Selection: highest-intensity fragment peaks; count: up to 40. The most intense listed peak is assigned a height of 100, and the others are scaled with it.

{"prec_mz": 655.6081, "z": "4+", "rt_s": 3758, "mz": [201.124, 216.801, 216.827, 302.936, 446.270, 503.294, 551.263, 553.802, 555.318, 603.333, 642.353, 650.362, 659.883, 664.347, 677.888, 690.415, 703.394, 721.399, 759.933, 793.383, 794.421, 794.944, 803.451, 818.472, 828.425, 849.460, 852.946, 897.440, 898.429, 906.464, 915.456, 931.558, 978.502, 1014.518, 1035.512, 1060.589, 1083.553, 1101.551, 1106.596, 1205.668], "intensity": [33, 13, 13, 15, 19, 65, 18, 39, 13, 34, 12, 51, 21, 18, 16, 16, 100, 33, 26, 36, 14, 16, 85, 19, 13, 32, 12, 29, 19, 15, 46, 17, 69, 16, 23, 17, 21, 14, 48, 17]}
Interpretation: KQLGQSEGSVSLSLVKEQAFGGLTR
Match probability: 0.99
Calculated monoisotopic mass: 2618.4028 Da
Matched intensity: 77%
Protein match: RNA exonuclease 4 (REXO4, Q9GZR2)
Residues: 218-242
Organism: Homo sapiens
Neutral mass: 2618.403 Da
Residues whose order the peaks leave open: K1-Q5, E7-G8, G22-R25
What each peak is:
* 703.394 = y13++
* 803.451 = y15++
* 978.502 = y9
* 503.294 = y5
* 650.362 = y6
* 1106.596 = y10
* 915.456 = b9
* 553.802 = y10++
* 603.333 = y11++
* 201.124 = int. SL
* 721.399 = y7
* 849.460 = y8
* 897.440 = b9-H2O
* 759.933 = y14++
* 659.883 = y12++
* 1083.553 = b11-H2O
* 446.270 = y4
* 898.429 = b9-NH3
* 1205.668 = y11
* 1014.518 = b10
* 794.944 = y15-NH3++
* 1101.551 = b11
* 828.425 = b8
* 555.318 = b5
* 642.353 = b6
Probably co-isolated: HGVQELEIELQSQLSKK, 3+, precursor 656.03. Ions: y6 690.415, b7 793.383, y7 818.472, b8 906.464, y8 931.558, b9 1035.512

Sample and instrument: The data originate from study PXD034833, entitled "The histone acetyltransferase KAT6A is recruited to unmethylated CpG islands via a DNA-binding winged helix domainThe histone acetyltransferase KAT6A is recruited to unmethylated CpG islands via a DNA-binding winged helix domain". Biological source: Homo sapiens. Affinity purification–mass spectrometry to identify interaction partners of the histone acetyltransferase KAT6A. FLAG-HA-tagged wild-type KAT6A, a winged helix WH1 KQ-AA DNA-binding mutant and a FLAG-HA-GFP control were stably expressed in HEK293 cells and immunoprecipitated, in biological triplicates. Sample details: strain: HEK293; material: cells; extract: FLAG immunoprecipitation. Peptides were produced with trypsin as the protease. Acquisition: HCD on Q Exactive HF.